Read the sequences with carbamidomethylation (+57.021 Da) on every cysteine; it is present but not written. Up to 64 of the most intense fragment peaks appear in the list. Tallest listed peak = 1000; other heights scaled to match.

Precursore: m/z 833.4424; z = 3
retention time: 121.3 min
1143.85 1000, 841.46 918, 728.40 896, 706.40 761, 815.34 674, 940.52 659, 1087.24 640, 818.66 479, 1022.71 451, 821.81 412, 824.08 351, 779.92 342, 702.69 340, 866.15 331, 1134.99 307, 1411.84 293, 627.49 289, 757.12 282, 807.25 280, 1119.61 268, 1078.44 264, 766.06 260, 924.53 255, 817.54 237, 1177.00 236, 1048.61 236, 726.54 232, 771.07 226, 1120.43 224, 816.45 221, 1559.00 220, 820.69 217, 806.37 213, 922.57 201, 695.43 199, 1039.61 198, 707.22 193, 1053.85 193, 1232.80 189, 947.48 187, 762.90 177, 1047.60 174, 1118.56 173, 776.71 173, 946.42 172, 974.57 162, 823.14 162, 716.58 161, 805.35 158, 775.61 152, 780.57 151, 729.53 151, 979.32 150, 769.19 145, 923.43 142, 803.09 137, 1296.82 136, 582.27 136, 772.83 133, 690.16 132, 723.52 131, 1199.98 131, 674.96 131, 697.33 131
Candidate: VLLESLLRQEDDFVITDDHIK
Est. probability: 99%
Runners-up: nothing close
Molecular formula: C111H180N28O37
Monoisotopic mass: 2497.3064 Da
Matched intensity: 48%
Protein: Aconitate hydratase A (acnA, P63433)
Protein's organism: Staphylococcus aureus
Neutral mass: 2497.305 Da
Order not fixed by the main ion series: V1-L2, Q9-D11, T16-I20
Ions assigned: y6 at 728.40; y7 at 841.46; y8 at 940.52; y14^2+ at 866.15; y16^2+ at 979.32; y17^2+ at 1022.71; y18^2+ at 1087.24; y19^2+ at 1143.85; y19^3+ at 762.90; b8 at 924.53; b11 at 1296.82; b12 at 1411.84; b12^2+ at 706.40; b13 at 1559.00; b13^2+ at 779.92; b20^2+ at 1177.00; b13-18^2+ at 771.07; b14-18^2+ at 820.69; y5 or a6 at 627.49; y15^2+ or y8-18 at 922.57; y6 isotope at 729.53

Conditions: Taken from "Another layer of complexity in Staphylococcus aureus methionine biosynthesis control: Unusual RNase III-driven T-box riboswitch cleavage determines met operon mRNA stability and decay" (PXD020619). Species: Staphylococcus aureus subsp. aureus str. Newman. The sample: strain: Newman; material: cells; medium: chemically defined medium without methionine; treatment: methionine addition after methionine deprivation; dose: 10 mM methionine; time: 60 min after methionine addition; method: Orbitrap Elite, label-free. Digest: trypsin. Spectra were acquired by CID fragmentation. Low-resolution MS/MS; allow 0.5 m/z on fragment masses.